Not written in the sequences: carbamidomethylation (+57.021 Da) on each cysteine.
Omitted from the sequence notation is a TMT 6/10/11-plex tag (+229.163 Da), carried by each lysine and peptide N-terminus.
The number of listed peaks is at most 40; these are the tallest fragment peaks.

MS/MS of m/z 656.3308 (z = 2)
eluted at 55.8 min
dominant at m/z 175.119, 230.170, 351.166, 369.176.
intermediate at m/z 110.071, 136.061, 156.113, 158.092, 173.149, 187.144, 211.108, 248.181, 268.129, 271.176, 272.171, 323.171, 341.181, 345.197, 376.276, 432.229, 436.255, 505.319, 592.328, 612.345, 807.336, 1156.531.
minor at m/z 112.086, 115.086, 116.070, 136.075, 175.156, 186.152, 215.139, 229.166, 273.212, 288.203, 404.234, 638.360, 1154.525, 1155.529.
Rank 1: DSMEDEK, 0.90
Modifications: only the fixed ones
Elemental formula: C48[13C]8H92N10[15N]2O21S
Monoisotopic mass: 1310.6430 Da
Explained intensity: 25%
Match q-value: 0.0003
From protein: Phospholipase DDHD1 (DDHD1, Q8NEL9)
Position in protein: 779-785
Organism: Homo sapiens
Precursor neutral mass: 1310.647 Da
Order taken from the database: M3-D5
Marked peaks:
mz,ion
230.170,whole tag
345.197,b1
376.276,y1
404.234,a2
432.229,b2
505.319,y2
807.336,b5

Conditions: Sample from Homo sapiens. Experimental condition: strain: HuCCT1; material: biliary tract cancer cells; extract: whole proteome. Protein digestion was performed with trypsin. Data acquired on Q Exactive.